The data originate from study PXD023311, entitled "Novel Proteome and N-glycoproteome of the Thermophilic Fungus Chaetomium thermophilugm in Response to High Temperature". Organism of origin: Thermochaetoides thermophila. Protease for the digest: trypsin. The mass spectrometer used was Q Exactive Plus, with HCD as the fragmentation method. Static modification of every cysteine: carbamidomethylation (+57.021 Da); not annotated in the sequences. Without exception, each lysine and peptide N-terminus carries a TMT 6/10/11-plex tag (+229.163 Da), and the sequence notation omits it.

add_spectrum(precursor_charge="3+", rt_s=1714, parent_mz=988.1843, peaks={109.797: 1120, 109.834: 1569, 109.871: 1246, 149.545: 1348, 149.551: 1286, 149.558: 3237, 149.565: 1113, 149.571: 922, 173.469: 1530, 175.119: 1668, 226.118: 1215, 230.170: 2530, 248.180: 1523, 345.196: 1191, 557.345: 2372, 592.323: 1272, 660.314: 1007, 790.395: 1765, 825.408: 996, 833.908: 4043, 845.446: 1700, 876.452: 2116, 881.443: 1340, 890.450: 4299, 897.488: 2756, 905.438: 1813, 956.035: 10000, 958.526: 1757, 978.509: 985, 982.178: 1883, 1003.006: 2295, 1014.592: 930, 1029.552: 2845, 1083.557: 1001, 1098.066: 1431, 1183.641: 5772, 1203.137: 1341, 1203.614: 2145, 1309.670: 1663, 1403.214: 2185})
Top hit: DSSGTIDREEFLSLPQISSNPLATR (0.90)
Modified residues: only the fixed ones | Elemental formula: C124[13C]4H209N34[15N]O45 | Calculated monoisotopic mass: 2961.5246 Da | Precursor error: +2.2 ppm | Intensity explained: 51% | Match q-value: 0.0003 | From protein: Calcineurin subunit B (CTHT_0067720, G0SGV6) | Residues: 36-60 | Taxon: Chaetomium thermophilum | Order not fixed by the main ion series: S2-D7, R8-E10, F11-L12, P15-Q16, S18-N20, P21-T24
Explained peaks:
- 1183.641: y11
- 890.450: b14^2
- 833.908: b13^2
- 1029.552: y18^2
- 230.170: whole tag
- 557.345: y5
- 1003.006: b16^2
- 982.178: parent-18^3
- 905.438: b7
- 790.395: b12^2
- 958.526: y9
- 845.446: y8
- 175.119: y1
- 1309.670: y24^2
- 881.443: b14-18^2
- 592.323: y11^2
- 226.118: internal-PQ
- 345.196: b1
- 660.314: b10^2